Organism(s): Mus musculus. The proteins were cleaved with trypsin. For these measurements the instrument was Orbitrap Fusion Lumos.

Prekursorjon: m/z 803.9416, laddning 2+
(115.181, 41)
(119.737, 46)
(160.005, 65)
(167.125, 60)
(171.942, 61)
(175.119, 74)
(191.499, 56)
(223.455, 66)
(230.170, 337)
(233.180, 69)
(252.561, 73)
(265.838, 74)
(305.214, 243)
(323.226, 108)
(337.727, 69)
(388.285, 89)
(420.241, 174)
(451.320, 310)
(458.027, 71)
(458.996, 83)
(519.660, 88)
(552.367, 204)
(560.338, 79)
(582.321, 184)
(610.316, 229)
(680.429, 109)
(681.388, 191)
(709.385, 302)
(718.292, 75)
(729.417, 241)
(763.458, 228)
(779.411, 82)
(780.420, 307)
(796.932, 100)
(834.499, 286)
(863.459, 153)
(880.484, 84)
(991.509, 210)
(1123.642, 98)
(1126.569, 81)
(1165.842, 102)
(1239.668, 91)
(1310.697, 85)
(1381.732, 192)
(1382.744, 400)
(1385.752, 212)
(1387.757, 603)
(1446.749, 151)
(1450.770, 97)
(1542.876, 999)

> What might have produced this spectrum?
[TMTpro]-DW[Trp->Kynurenin]VAM[Oxidation]QTK[TMTpro], probability 90%

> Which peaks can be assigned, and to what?
| m/z | ion |
|---|---|
| 305.214 | intact tag |
| 420.241 | b(1) |
| 451.320 | y(1) |
| 552.367 | y(2) |
| 582.321 | a(2) |
| 610.316 | b(2) |
| 680.429 | y(3) |
| 681.388 | a(3) |
| 709.385 | b(3) |
| 763.458 | y(4)-CH4SO |
| 780.420 | b(4) |
| 834.499 | y(5)-CH4SO |
| 863.459 | b(5)-CH4SO |
| 880.484 | y(5)-H2O |
| 1123.642 | y(7)-CH4SO |

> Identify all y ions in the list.
y1, y2 and y3.

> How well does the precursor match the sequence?
We calculate m/z 803.9414, so the error is +0.3 ppm.

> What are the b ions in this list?
b1, b2, b3 and b4.

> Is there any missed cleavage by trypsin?
No.